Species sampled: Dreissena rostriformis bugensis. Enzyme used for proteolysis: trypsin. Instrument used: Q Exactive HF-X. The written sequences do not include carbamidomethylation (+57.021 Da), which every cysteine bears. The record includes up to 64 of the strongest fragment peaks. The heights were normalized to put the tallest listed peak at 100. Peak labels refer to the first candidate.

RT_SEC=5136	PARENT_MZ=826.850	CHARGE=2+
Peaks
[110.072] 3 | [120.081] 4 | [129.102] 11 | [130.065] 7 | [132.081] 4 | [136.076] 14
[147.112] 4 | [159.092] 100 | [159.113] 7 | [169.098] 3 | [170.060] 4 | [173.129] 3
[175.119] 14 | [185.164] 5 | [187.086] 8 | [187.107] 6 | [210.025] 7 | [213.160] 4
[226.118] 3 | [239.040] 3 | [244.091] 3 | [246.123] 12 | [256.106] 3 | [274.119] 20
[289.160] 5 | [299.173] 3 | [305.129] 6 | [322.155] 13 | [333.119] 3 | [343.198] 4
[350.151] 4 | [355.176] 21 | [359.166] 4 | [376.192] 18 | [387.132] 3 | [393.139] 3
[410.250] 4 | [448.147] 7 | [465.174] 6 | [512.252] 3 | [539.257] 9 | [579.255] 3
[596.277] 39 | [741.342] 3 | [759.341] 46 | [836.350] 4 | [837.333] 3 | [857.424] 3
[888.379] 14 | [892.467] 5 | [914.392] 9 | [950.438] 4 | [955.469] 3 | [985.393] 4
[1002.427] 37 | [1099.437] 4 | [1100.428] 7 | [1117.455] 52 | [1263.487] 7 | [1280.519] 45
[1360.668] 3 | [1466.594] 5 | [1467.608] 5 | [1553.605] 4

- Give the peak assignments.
  175.119 -> y1; 289.160 -> y2; 376.192 -> y3; 539.257 -> y4; 596.277 -> y5; 759.341 -> y6; 888.379 -> y7; 1002.427 -> y8; 1117.455 -> y9; 1280.519 -> y10; 1466.594 -> y11; 1553.605 -> y12; 187.107 -> b2; 359.166 -> y3-NH3; 579.255 -> y5-NH3; 741.342 -> y6-H2O; 985.393 -> y8-NH3; 1099.437 -> y9-H2O; 1100.428 -> y9-NH3; 1263.487 -> y10-NH3; 169.098 -> b2-H2O; 355.176 -> b3-H2O; 159.113 -> a2; 244.091 -> int NE; 246.123 -> int SW-CO; 256.106 -> int SW-H2O; 274.119 -> int SW; 322.155 -> int WY-CO; 350.151 -> int WY; 393.139 -> int YDN; 465.174 -> int WYD; 136.076 -> Imm-Y; 159.092 -> Imm-W; 1467.608 -> y11 isotope

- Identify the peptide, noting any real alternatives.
  VSWYDNEYGYSNR
Estimated confidence: 99%

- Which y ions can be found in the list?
  y1, y2, y3, y4, y5, y6, y7, y8, y9, y10, y11 and y12.